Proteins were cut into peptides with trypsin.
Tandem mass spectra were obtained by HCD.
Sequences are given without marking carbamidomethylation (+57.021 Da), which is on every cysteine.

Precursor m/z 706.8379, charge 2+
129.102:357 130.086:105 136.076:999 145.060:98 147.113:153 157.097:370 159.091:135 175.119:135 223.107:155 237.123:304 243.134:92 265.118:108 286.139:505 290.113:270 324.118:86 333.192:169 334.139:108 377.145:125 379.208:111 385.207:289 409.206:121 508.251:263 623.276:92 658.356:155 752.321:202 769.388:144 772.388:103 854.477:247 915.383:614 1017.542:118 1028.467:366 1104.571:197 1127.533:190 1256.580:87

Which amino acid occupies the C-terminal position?
R, that is, arginine.

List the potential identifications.
[+43.0058]-IEVLYEDEGFR
ID confidence: high

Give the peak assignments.
175.12 y1
379.21 y3
508.25 y4
623.28 y5
752.32 y6
915.38 y7
1028.47 y8
1127.53 y9
1256.58 y10
157.10 b1
286.14 b2
385.21 b3
772.39 b6-H2O
129.10 a1
334.14 internal EGF
136.08 Imm-Y

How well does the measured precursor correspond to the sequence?
Calculation gives m/z 706.8383, hence an error of -0.5 ppm.

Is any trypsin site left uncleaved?
There are none.